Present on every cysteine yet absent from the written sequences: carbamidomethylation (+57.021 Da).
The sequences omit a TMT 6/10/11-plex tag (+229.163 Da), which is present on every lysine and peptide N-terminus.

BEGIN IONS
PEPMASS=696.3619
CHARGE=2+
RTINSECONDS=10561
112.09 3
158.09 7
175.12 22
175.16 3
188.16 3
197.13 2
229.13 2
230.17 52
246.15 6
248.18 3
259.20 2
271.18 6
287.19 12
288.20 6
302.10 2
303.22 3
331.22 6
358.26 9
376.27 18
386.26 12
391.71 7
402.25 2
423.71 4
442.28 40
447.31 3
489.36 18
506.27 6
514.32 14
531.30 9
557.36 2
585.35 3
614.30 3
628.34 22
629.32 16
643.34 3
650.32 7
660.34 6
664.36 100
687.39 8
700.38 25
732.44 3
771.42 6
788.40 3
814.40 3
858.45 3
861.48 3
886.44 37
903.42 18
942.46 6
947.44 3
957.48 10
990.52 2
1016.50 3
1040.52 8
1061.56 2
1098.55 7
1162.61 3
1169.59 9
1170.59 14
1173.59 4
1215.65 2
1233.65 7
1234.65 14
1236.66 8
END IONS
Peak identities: 175.12 y1 +R | 288.20 y2 +L | 506.27 y4 +AM(+15.99) | 287.19 b1 +G | 386.26 b2 +V | 514.32 b3 +Q | 585.35 b4 +A | 700.38 b5 +D | 771.42 b6 +A | 886.44 b7 +D | 957.48 b8 +A | 158.09 y1-NH3 | 271.18 y2-NH3 | 442.28 y4-CH4SO | 628.34 y6-CH4SO | 814.40 y8-CH4SO | 942.46 y9-CH4SO | 1040.52 b9-CH4SO | 259.20 a1 | 358.26 a2 | 557.36 a4 | 858.45 a7 | 664.36 parent-CH4SO 2+ | 302.10 internal DAD | 112.09 immonium R-NH3 | 230.17 intact tag
Likeliest peptide: GVQADADAM(+15.99)LR, probability 99%
Chemical formula: C54[13C]4H99N16[15N]O20S
Calculated mass: 1390.7078 Da
Share of listed intensity explained: 64%
Bonds covered: 10 of 10
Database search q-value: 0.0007
Residues whose order the peaks leave open: none

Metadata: Material from Chlamydomonas reinhardtii was analysed. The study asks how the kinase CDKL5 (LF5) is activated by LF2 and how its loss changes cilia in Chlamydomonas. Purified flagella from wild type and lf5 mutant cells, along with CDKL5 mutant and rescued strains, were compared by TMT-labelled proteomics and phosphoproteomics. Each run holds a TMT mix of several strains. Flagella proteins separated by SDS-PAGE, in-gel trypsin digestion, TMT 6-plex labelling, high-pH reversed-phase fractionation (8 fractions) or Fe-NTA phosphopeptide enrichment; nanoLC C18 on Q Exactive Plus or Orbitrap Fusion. The sample: method: TMT 6-plex, Q Exactive Plus. Proteolytic enzyme: trypsin. MS/MS fragmentation: HCD.